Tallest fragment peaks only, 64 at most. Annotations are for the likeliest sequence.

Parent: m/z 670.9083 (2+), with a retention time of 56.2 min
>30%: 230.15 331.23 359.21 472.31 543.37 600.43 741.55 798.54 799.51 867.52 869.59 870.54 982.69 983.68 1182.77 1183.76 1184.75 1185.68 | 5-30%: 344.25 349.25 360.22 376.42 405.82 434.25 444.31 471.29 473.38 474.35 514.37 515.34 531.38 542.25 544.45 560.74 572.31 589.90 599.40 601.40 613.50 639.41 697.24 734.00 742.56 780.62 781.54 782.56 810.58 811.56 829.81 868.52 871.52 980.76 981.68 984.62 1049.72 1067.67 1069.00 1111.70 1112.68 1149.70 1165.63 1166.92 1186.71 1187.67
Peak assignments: 474.35 y4 | 531.38 y5 +G | 741.55 y7 +PL | 798.54 y8 +G | 869.59 y9 +A | 982.69 y10 +I | 359.21 b1 +[+229.1629]-E | 472.31 b2 +I | 543.37 b3 +A | 600.43 b4 +G | 810.58 b6 +PL | 867.52 b7 +G | 980.76 b8 +L | 1067.67 b9 +S | 344.25 y3-NH3 | 514.37 y5-NH3 | 780.62 y8-H2O | 781.54 y8-NH3 | 1049.72 b9-H2O | 331.23 a1 | 444.31 a2 | 782.56 a6 | 360.22 b1 isotope | 473.38 b2 isotope | 544.45 b3 isotope | 601.40 b4 isotope | 742.56 y7 isotope | 799.51 y8 isotope | 811.56 b6 isotope | 868.52 b7 isotope | 870.54 y9 isotope | 981.68 b8 isotope | 983.68 y10 isotope
Proposed peptides:
1. [+229.1629]-EIAGPLGLSVR (firm)
PTMs: a TMT 6/10/11-plex tag on the N-terminus | Theoretical neutral mass: 1339.8026 Da | Precursor error: -0.4 ppm | Matched intensity: 67% | Cleavages seen: 8 of 10 | Protein match: Arginine kinase (PECAL_2P14580, A0A8J2WWC0) | Location: 315-325 | Organism: Pelagomonas calceolata | Neutral mass: 1339.802 Da | Order not fixed by the main ion series: P5-L6, V10-R11

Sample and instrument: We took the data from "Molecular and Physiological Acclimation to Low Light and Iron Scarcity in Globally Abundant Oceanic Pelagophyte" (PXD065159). The sample was prepared from Pelagomonas calceolata. The enzyme used for digestion was trypsin. The measurements used LTQ Orbitrap Velos as the mass spectrometer and CID for fragmentation. Low-resolution MS/MS; allow 0.5 m/z on fragment masses.